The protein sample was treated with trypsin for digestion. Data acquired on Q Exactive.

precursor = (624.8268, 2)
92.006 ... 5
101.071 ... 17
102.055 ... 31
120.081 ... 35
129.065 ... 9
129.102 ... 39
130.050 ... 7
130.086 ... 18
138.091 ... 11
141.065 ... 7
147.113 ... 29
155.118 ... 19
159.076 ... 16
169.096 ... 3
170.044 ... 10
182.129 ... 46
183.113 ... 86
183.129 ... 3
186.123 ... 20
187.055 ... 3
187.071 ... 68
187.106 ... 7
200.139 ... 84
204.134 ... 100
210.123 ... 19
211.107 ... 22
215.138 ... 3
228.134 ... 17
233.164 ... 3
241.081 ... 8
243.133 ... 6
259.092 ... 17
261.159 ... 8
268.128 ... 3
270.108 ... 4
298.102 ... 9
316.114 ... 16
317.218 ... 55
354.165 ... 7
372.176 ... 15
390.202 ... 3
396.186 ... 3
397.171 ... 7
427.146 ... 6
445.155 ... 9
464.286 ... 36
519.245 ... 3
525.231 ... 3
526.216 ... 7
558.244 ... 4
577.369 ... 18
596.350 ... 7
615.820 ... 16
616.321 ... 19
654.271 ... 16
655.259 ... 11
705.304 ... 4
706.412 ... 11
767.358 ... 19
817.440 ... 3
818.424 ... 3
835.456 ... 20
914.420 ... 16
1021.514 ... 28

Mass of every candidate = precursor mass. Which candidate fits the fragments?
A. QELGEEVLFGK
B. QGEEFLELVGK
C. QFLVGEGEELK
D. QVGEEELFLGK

D - QVGEEELFLGK. Matches among the b and y ions: 3 for A, 2 for B, 1 for C and 9 for D.

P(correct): 0.99
Peak annotations: a(1) = 101.07 | immonium E = 102.06 | immonium F = 120.08 | y(1)-18 = 129.10 | y(1)-17 = 130.09 | y(1) = 147.11 | int(GE-28) = 159.08 | y(2)-18 = 186.12 | int(GE) = 187.07 | y(2)-17 = 187.11 | a(2) = 200.14 | y(2) = 204.13 | b(2)-18 = 210.12 | b(2)-17 = 211.11 | int(EL-28) = 215.14 | b(2) = 228.13 | int(LF-28) = 233.16 | int(EE-18) = 241.08 | int(EL) = 243.13 | int(EE) = 259.09 | int(LF) = 261.16 | b(3)-17 = 268.13 | int(GEE-18) = 298.10 | int(GEE) = 316.11 | y(3) = 317.22 | int(EEL-18) = 354.17 | int(EEL) = 372.18 | int(ELF) = 390.20 | b(4)-18 = 396.19 | b(4)-17 = 397.17 | int(GEEE) = 445.16 | y(4) = 464.29 | int(EELF) = 519.25 | b(5)-18 = 525.23 | b(5)-17 = 526.22 | y(5) = 577.37 | parent-18(2+) = 615.82 | parent-18(2+) iso1 = 616.32 | b(6)-18 = 654.27 | b(6)-17 = 655.26 | y(6) = 706.41 | b(7)-18 = 767.36 | y(7)-18 = 817.44 | y(7)-17 = 818.42 | y(7) = 835.46 | b(8)-18 = 914.42 | y(9) = 1021.51